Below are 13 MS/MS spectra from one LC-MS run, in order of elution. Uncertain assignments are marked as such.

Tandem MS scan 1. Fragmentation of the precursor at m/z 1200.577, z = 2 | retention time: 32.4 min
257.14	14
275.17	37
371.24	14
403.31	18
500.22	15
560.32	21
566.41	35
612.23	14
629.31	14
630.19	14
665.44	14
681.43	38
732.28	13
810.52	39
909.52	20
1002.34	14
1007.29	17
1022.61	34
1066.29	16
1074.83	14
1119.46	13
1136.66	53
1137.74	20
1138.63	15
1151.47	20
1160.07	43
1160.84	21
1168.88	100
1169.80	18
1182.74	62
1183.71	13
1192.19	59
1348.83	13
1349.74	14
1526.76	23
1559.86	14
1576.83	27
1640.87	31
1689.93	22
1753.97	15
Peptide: TSQNSELNNM[Oxidation]QDLVEDYKKK
Confidence: very strong, 99%
Elemental formula: C99H162N28O39S
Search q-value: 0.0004
Stretches of unproven order: T1-E6, N9-D12
Ion assignments: y2-H2O at 257.14, y2 at 275.17, y3 at 403.31, b5-H2O at 500.22, y4 at 566.41, b6-H2O at 629.31, b6-NH3 at 630.19, y5 at 681.43, a7 at 732.28, y6 at 810.52, y7 at 909.52, y8 at 1022.61, y12 at 1526.76, y13 at 1640.87, y14 at 1753.97

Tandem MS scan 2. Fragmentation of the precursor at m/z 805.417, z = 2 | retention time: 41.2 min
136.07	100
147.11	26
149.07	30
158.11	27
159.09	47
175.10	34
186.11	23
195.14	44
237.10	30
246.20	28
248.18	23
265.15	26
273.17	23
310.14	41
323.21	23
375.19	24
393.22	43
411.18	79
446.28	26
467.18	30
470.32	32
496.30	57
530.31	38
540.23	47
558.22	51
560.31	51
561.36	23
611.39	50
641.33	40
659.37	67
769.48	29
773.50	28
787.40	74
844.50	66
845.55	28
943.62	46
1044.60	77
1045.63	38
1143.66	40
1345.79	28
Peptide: YTSDVTVAFRPPEK
Confidence: very strong, 99%
Elemental formula: C73H112N18O23
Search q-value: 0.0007
Stretches of unproven order: Y1-T2, S3-D4, F9-R10, P11-E13
Ion assignments: y1 at 147.11, a2 at 237.10, b2 at 265.15, b4 at 467.18, y4 at 470.32, y6 at 773.50, y7 at 844.50, y7 isotope at 845.55, y8 at 943.62, y9 at 1044.60, y9 isotope at 1045.63, y10 at 1143.66, y12 at 1345.79

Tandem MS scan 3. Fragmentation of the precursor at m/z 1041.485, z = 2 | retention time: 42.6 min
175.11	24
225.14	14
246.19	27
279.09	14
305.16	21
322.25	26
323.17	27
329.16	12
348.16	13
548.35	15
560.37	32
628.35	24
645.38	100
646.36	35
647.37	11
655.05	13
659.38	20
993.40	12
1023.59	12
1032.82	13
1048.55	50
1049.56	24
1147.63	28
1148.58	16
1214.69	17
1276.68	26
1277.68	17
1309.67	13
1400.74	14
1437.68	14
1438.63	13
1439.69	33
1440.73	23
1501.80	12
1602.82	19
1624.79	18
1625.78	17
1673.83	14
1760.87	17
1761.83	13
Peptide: KAEEGQYEVGC[Carbamidomethyl]SVPPEFR
Confidence: very strong, 99%
Elemental formula: C90H136N24O31S
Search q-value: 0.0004
Stretches of unproven order: K1-E3, G5-Q6, G10-V13, P15-E16
Ion assignments: y1 at 175.11, y2-NH3 at 305.16, y2 at 322.25, b3 at 329.16, y4 at 548.35, y5-NH3 at 628.35, y5 at 645.38, y5 isotope at 646.36, precursor-H2O++ at 1032.82, y9 at 1048.55, y9 isotope at 1049.56, y10 at 1147.63, y10 isotope at 1148.58, y11 at 1276.68, y11 isotope at 1277.68, b13 at 1437.68, b13 isotope at 1438.63, y12 at 1439.69, y12 isotope at 1440.73, y14 at 1624.79, y14 isotope at 1625.78, b16 at 1760.87, b16 isotope at 1761.83

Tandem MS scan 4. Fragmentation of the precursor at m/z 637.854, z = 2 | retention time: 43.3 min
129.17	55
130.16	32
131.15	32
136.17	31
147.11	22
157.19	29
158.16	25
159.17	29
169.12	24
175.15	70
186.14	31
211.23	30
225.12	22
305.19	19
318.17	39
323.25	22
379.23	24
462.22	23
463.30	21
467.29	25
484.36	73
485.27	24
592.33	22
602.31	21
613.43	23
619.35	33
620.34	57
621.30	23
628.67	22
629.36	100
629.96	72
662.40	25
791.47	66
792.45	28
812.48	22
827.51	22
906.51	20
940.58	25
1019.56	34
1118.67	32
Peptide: RVLDEITLC[Carbamidomethyl]R
Confidence: weak, 50%
Alternatives: RVLDELTLC[Carbamidomethyl]R, weak, 50%
I/L variants: identical fragment masses.
Ion assignments for the leading candidate: a1 at 129.17, y1-H2O at 157.19, y1 at 175.15, y2-NH3 at 318.17, b4-NH3 at 467.29, b4 at 484.36, b4 isotope at 485.27, b5 at 613.43, y5 at 662.40, y6 at 791.47, y6 isotope at 792.45, b7 at 827.51, y7 at 906.51, b8 at 940.58, y8 at 1019.56, y9 at 1118.67

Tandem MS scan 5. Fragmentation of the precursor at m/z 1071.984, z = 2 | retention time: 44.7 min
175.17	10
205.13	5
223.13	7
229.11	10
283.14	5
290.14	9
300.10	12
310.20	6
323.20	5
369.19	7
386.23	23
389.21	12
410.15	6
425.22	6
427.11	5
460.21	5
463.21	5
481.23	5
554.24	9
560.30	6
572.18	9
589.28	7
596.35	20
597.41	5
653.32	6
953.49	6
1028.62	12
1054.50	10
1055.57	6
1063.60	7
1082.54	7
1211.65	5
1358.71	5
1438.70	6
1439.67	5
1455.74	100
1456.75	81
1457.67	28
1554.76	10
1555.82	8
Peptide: NGGAC[Carbamidomethyl]EVPFEENNEPIPNR
Confidence: very strong, 99%
Elemental formula: C89H135N27O33S
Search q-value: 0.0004
Stretches of unproven order: N1-G3, N12-E14, P15-I16, P17-N18
Ion assignments: y1 at 175.17, b3 at 229.11, b4-NH3 at 283.14, b4 at 300.10, y3-NH3 at 369.19, y3 at 386.23, b5 at 460.21, y4-H2O at 481.23, b6-NH3 at 572.18, b6 at 589.28, y5 at 596.35, y5 isotope at 597.41, y8 at 953.49, y9 at 1082.54, y10 at 1211.65, y11 at 1358.71, y12-NH3 at 1438.70, y12-NH3 isotope at 1439.67, y12 at 1455.74, y12 isotope at 1456.75, y13 at 1554.76, y13 isotope at 1555.82

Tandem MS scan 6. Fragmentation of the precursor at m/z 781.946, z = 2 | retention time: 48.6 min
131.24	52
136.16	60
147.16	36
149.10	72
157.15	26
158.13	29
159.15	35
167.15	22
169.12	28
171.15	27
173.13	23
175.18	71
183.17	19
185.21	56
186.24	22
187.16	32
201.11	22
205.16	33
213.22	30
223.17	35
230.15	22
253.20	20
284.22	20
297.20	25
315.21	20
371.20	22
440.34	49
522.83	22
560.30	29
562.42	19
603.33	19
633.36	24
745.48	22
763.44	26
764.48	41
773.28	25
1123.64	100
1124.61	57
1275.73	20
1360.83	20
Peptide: VALRPAFGYSAAALR
Confidence: strong, 90%
Elemental formula: C72H115N21O18
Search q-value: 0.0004
Stretches of unproven order: V1-A2, P5-A13
Ion assignments: imm. Y at 136.16, y1-H2O at 157.15, y1-NH3 at 158.13, b2 at 171.15, y1 at 175.18, b3 at 284.22, b4 at 440.34, y11++ at 562.42, precursor-H2O++ at 773.28, y11 at 1123.64, y11 isotope at 1124.61, b13 at 1275.73, a14 at 1360.83

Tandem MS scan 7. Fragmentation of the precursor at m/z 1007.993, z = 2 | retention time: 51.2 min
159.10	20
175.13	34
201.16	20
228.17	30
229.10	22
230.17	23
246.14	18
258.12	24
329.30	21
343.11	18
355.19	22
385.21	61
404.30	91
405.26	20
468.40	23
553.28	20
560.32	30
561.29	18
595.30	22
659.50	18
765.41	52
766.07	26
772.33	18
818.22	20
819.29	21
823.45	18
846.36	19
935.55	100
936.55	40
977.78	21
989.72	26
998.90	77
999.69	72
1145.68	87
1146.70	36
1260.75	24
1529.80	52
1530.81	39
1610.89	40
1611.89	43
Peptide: WAPMPGDDPLPPSTPSPPR
Confidence: strong, 90%
Elemental formula: C91H135N23O27S
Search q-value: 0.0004
Stretches of unproven order: W1-A2, P5-D7, P9-L10, P11-T14, P15-P18
Ion assignments: y1 at 175.13, a2 at 230.17, b2 at 258.12, b3 at 355.19, y9++ at 468.40, y5 at 553.28, y15++ at 765.41, y9 at 935.55, y9 isotope at 936.55, precursor-H2O++ at 998.90, y11 at 1145.68, y11 isotope at 1146.70, y12 at 1260.75, y15 at 1529.80, y15 isotope at 1530.81

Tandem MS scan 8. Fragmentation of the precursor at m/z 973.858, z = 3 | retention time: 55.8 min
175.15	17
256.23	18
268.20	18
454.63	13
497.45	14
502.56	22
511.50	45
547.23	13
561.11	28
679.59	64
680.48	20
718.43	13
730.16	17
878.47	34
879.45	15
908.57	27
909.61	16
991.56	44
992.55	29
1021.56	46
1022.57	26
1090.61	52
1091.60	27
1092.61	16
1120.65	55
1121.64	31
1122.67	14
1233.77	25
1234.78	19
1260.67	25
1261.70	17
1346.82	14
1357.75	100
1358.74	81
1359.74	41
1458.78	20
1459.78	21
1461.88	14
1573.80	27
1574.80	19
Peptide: GVATVHNTQLVLLDTPGIVIC[Carbamidomethyl]NGEKDR
Confidence: very strong, 99%
Elemental formula: C125H211N37O41S
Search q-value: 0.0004
Stretches of unproven order: G1-Q9, G17-I18, N22-G23, E24-D26
Ion assignments: y1 at 175.15, b10++ at 511.50, y4 at 547.23, b11++ at 561.11, y12++ or b7 at 679.59, y6 at 718.43, y13++ at 730.16, y7 at 878.47, y7 isotope at 879.45, b9 at 908.57, b9 isotope at 909.61, y8 at 991.56, y8 isotope at 992.55, b10 at 1021.56, b10 isotope at 1022.57, y9 at 1090.61, y9 isotope at 1091.60, b11 at 1120.65, b11 isotope at 1121.64, b12 at 1233.77, b12 isotope at 1234.78, y11 at 1260.67, y11 isotope at 1261.70, b13 or y24++ at 1346.82, y12 at 1357.75, y12 isotope at 1358.74, y13 at 1458.78, y13 isotope at 1459.78, b14 at 1461.88, y14 at 1573.80, y14 isotope at 1574.80

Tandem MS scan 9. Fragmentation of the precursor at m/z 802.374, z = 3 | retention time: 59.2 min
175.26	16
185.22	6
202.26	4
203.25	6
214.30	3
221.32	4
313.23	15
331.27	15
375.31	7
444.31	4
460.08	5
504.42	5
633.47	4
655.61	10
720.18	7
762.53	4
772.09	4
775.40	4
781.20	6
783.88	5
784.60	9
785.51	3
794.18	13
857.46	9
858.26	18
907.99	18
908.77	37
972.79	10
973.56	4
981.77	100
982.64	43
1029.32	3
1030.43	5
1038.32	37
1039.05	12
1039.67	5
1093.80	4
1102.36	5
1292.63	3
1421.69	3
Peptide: DSQIFTFQEYVEREEEAER
Confidence: very strong, 99%
Elemental formula: C104H153N27O39
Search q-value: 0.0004
Stretches of unproven order: D1-S2, Y10-E12, A17-E18
Ion assignments: y1 at 175.26, b2-H2O at 185.22, b2 at 203.25, b3-H2O at 313.23, b3 at 331.27, y3 at 375.31, b4 at 444.31, y7++ at 460.08, y4 at 504.42, y5 at 633.47, y10++ at 655.61, y11++ at 720.18, y6 at 762.53, y12++ at 783.88, y13++ at 857.46, y14++ at 907.99, y15-H2O++ at 972.79, y15++ at 981.77, y16-H2O++ at 1029.32, y16++ at 1038.32, y17++ at 1102.36, y10-NH3 at 1292.63, y11-NH3 at 1421.69

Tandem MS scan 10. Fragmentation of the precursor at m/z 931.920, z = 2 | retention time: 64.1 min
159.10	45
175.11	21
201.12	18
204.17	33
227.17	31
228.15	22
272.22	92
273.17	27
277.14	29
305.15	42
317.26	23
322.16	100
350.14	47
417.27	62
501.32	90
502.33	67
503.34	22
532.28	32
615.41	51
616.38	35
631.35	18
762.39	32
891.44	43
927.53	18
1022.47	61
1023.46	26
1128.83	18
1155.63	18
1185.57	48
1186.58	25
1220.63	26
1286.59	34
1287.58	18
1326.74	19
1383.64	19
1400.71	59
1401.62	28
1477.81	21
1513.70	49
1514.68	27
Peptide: WYLNTYMEMVDNQR
Confidence: very strong, 99%
Elemental formula: C82H119N21O25S2
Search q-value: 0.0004
Stretches of unproven order: W1-Y2, N12-Q13
Ion assignments: y1 at 175.11, a2 at 322.16, b2 at 350.14, y3 at 417.27, y4 at 532.28, y5 at 631.35, y6 at 762.39, y7 at 891.44, y8 at 1022.47, y8 isotope at 1023.46, y9 at 1185.57, y9 isotope at 1186.58, y10 at 1286.59, y10 isotope at 1287.58, y11-NH3 at 1383.64, y11 at 1400.71, y11 isotope at 1401.62, y12 at 1513.70, y12 isotope at 1514.68

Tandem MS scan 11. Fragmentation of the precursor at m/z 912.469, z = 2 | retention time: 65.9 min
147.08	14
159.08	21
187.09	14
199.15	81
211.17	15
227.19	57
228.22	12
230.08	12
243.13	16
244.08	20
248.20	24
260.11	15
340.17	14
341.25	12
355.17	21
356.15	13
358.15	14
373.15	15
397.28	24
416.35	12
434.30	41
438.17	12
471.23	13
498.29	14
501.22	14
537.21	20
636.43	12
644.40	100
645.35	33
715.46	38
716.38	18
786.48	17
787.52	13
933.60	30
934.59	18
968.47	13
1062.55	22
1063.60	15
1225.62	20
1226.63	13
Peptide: LLEDQYEFAAPLWTK
Confidence: very strong, 99%
Elemental formula: C87H126N18O25
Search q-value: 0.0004
Stretches of unproven order: E3-D4, P11-L12
Ion assignments: y1 at 147.08, imm. W at 159.08, a2 at 199.15, b2 at 227.19, y2-H2O at 230.08, y2 at 248.20, y3-H2O at 416.35, y3 at 434.30, b4 at 471.23, y5 at 644.40, y5 isotope at 645.35, y6 at 715.46, y6 isotope at 716.38, y7 at 786.48, y8 at 933.60, y8 isotope at 934.59, y9 at 1062.55, y9 isotope at 1063.60, y10 at 1225.62, y10 isotope at 1226.63

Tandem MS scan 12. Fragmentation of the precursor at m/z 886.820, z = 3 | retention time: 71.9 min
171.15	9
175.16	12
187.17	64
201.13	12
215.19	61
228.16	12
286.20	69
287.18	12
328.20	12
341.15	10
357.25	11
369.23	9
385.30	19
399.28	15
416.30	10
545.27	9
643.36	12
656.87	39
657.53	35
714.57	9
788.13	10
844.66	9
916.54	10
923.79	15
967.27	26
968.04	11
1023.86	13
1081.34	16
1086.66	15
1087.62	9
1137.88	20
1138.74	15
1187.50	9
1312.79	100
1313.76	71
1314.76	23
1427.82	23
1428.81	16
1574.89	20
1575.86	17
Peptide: TLAVLDISASLFDPEGLNKEELKR
Confidence: very strong, 99%
Elemental formula: C118H196N30O39
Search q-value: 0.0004
Stretches of unproven order: T1-L2, A9-S10, P14-E15, G16-L17, N18-E20, L22-K23
Ion assignments: y1 at 175.16, a2 at 187.17, b2 at 215.19, b3 at 286.20, b4 at 385.30, y3-NH3 at 399.28, y3 at 416.30, y4 at 545.27, y11++ at 656.87, y12++ at 714.57, y13++ at 788.13, y14++ at 844.66, y7 at 916.54, y16++ at 923.79, y17++ at 967.27, y18++ at 1023.86, y19++ at 1081.34, y9 at 1086.66, y9 isotope at 1087.62, y20++ at 1137.88, y21++ at 1187.50, y11 at 1312.79, y11 isotope at 1313.76, y12 at 1427.82, y12 isotope at 1428.81, y13 at 1574.89, y13 isotope at 1575.86

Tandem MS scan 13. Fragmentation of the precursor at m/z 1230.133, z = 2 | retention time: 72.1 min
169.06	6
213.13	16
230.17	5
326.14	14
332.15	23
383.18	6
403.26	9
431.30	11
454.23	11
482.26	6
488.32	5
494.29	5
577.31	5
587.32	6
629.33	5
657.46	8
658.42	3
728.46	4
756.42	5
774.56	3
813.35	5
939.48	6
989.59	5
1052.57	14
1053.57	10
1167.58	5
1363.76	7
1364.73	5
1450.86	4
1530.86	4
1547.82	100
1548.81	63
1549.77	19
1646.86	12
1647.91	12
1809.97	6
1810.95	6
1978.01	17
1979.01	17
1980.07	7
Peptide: GVPDLPAYVPSPVDLSSTSPFGTR
Confidence: strong, 90%
Elemental formula: C111H171N27O36
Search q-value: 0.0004
Stretches of unproven order: G1-L5, P6-A7, P12-V13, S16-S19, F21-R24
Ion assignments: a5 at 454.23, b5 at 482.26, y5 at 577.31, y15++ at 774.56, b8 at 813.35, y9 at 939.48, y19++ at 989.59, y10 at 1052.57, y10 isotope at 1053.57, y11 at 1167.58, y13 at 1363.76, y13 isotope at 1364.73, y14 at 1450.86, y15-NH3 at 1530.86, y15 at 1547.82, y15 isotope at 1548.81, y16 at 1646.86, y16 isotope at 1647.91, y17 at 1809.97, y17 isotope at 1810.95, y19 at 1978.01, y19 isotope at 1979.01, b20 at 1980.07

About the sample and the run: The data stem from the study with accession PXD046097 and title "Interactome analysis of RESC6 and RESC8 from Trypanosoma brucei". Source species: Trypanosoma brucei. The study asks how the organizer protein RESC14 shapes protein interactions within the RNA editing substrate binding complex in Trypanosoma brucei mitochondria. RESC6 and RESC8 were TurboID-tagged in a RESC14 RNAi background, biotinylated mitochondrial proteins were pulled down with streptavidin, and the parental 29-13 cells served as the negative control. The sample: strain: procyclic form 29-13; material: mitochondrial extract; extract: streptavidin pulldown of biotinylated proteins; genotype: RESC8-TurboID, RESC14 RNAi. Protein digestion was performed with trypsin. Measured on Orbitrap Fusion Lumos (HCD). Fragment masses are of low resolution, good to about 0.5 m/z.